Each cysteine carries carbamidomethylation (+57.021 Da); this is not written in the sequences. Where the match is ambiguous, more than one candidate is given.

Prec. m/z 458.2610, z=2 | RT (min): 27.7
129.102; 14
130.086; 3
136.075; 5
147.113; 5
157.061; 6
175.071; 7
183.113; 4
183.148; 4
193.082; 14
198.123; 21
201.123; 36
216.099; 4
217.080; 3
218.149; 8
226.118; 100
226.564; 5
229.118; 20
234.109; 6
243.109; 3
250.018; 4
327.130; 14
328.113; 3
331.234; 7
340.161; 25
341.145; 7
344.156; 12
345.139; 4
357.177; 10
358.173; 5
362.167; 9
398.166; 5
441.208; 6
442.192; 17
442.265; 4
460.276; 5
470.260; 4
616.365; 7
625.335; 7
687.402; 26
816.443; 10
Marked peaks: 147.113 is y(1) +K; 218.149 is y(2) +A; 331.234 is y(3) +I; 460.276 is y(4) +E; 616.365 is y(6) +GV; 687.402 is y(7) +A; 816.443 is y(8) +E; 229.118 is b(2) +VE; 357.177 is b(4) +AG; 129.102 is y(1)-H2O; 130.086 is y(1)-NH3; 442.265 is y(4)-H2O; 201.123 is a(2)
Peptide call: VEAGVEIAK (0.99)
Elemental formula: C40H70N10O14; Error: +0.2 ppm; Cleavages seen: 8 of 8; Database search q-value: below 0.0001; Observed mass: 914.507 Da; Cleavage: one end was not made by the enzyme

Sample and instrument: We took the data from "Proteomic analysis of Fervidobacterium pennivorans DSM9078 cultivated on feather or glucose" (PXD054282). This one is from Fervidobacterium pennivorans DSM 9078. Experimental condition: strain: DSM 9078; genome: CP003260. enzyme=trypsin. Acquisition instrument: Orbitrap Exploris 480.